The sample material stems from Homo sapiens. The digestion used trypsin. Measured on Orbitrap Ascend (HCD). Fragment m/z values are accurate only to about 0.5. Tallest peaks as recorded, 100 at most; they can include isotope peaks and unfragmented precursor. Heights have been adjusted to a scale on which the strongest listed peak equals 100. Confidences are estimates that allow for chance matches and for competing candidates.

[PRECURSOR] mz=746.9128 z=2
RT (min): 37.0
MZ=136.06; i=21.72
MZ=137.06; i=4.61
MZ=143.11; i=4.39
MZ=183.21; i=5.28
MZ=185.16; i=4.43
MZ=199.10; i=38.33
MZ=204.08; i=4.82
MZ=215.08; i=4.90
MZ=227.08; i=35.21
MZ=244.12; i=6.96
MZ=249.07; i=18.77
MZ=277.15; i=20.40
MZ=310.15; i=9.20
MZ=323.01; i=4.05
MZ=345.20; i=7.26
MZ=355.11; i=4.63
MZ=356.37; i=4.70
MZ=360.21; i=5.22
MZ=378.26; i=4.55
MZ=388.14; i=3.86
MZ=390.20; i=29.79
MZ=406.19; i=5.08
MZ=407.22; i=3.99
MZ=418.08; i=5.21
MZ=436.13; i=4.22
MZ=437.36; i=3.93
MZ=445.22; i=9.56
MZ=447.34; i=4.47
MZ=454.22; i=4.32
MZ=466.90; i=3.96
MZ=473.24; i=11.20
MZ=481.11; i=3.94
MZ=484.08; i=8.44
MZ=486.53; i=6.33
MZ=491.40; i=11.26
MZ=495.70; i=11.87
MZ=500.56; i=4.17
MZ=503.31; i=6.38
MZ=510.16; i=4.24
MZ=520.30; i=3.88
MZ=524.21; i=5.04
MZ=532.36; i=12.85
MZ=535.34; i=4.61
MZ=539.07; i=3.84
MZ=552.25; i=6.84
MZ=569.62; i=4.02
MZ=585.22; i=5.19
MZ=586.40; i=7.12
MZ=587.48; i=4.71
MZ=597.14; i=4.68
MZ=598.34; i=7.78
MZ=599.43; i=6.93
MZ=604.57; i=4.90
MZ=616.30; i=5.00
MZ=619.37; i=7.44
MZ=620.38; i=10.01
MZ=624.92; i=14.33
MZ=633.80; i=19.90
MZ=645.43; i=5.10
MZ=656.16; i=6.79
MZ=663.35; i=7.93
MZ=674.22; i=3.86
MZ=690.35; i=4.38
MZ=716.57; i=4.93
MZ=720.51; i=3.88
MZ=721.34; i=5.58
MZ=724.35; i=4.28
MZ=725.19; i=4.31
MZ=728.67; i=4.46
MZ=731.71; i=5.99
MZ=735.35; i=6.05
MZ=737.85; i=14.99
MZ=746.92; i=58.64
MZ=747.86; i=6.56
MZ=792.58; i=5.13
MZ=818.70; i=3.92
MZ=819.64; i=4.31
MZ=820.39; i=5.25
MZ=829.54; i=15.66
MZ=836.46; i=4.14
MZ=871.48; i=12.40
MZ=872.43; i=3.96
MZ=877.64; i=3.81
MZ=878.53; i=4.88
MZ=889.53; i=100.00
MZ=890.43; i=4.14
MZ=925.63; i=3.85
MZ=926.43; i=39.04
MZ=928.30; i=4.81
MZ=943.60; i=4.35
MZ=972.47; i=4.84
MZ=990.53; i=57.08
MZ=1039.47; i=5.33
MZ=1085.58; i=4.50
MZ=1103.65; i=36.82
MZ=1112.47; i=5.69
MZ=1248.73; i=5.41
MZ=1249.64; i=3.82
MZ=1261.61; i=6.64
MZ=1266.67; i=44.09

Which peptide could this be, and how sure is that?
ILYLTPEQEK[Label:13C(6)15N(2)]DK[Label:13C(6)15N(2)], 99%

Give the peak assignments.
immonium Y = 136.06 | a2 = 199.10 | b2 = 227.08 | b3 = 390.20 | y3 = 406.19 | y7++ = 445.22 | y8++ = 495.70 | b4 = 503.31 | y4 = 535.34 | b5-H2O = 586.40 | y10-H2O++ = 624.92 | y10++ = 633.80 | y5-H2O = 645.43 | y5 = 663.35 | precursor-H2O++ = 737.85 | y7-H2O = 871.48 | y7 = 889.53 | y7 isotope = 890.43 | y8-H2O = 972.47 | y8 = 990.53 | y9-H2O = 1085.58 | y9 = 1103.65 | y10-H2O = 1248.73 | y10 = 1266.67